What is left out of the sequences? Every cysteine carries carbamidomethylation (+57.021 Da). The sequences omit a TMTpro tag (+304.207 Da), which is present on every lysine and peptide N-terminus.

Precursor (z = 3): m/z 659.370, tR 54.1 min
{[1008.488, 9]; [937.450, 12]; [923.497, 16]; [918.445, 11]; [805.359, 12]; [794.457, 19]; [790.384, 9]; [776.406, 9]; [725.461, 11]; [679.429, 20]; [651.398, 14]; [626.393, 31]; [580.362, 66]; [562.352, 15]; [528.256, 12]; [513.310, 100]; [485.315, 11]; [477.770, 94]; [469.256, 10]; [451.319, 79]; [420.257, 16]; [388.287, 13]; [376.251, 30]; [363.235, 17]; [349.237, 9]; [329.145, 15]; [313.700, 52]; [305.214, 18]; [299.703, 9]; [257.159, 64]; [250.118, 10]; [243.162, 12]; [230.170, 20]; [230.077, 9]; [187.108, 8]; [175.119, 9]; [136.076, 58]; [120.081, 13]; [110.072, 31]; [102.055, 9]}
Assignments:
y1 +K 451.32
y2 +E 580.36
y3 +V 679.43
y4 +D 794.46
y5 +E 923.50
b1 +A 376.25
b2 +H 513.31
b2²⁺ 257.16
b3 +L 626.39
b3²⁺ 313.70
b4 +V 725.46
b4²⁺ 363.24
b5²⁺ +N 420.26
b6²⁺ +D 477.77
y2-H2O 562.35
b6-NH3²⁺ 469.26
a2 485.32
ND internal 230.08
VND internal 329.15
imm. E 102.06
imm. H 110.07
intact tag 305.21
ID: AHLVNDVEDVEK, near certain, 99%
Modified residues: only the fixed ones
Chemical formula: C74[13C]14H144N18[15N]4O28
Monoisotopic mass: 1975.0872 Da
Explained intensity: 75%
Bonds covered: 11 of 11
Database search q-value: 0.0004
Residues whose order the peaks leave open: none

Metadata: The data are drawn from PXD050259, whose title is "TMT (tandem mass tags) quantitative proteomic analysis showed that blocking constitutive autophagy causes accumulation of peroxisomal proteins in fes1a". Species of origin: Arabidopsis thaliana. Nine-day-old seedlings were lysed in SDT buffer, digested with trypsin by FASP, and 100 µg peptides per sample were TMT-labelled. The pooled peptides were fractionated and analysed by LC-MS/MS on a Q Exactive HF. Sample conditions: material: seedlings; medium: MS solid medium. Digestion of the proteins employed trypsin. Instrument: Q Exactive HF (fragmentation by HCD).